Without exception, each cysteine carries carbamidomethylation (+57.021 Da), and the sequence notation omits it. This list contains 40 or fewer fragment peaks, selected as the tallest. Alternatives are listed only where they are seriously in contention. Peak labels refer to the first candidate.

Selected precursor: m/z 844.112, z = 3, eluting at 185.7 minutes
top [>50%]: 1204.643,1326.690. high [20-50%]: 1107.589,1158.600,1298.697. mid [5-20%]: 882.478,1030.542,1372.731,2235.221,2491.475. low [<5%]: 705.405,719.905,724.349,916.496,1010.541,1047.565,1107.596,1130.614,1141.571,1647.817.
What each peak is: y8 (882.478) | y10 (1010.541) | y11 (1107.589) | y12 (1204.643) | y14 (1372.731) | b6 (705.405) | b8 (916.496) | b9 (1030.542) | b10 (1158.600) | b12 (1326.690) | b10-NH3 (1141.571) | a12 (1298.697)
Hits:
1. (-17.03)-QPLLNRPNNQPAPPGAPAQNLPSR (confidence 90%)
Theoretical neutral mass: 2529.3201 Da | Matched intensity: 89% | Backbone bonds with an ion: 8 of 23 | From protein: Uncharacterized protein (LOC112293248, A0A7I4B5U4) | Residues: 337-360 | Species: Physcomitrium patens | Residues whose order the peaks leave open: Q1-R6, P7-N8, P11-A12, G15-A16, P17-R24

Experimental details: Derived from Physcomitrium patens. Enzymatic digestion was performed using trypsin. Which instrument? LTQ Orbitrap Velos.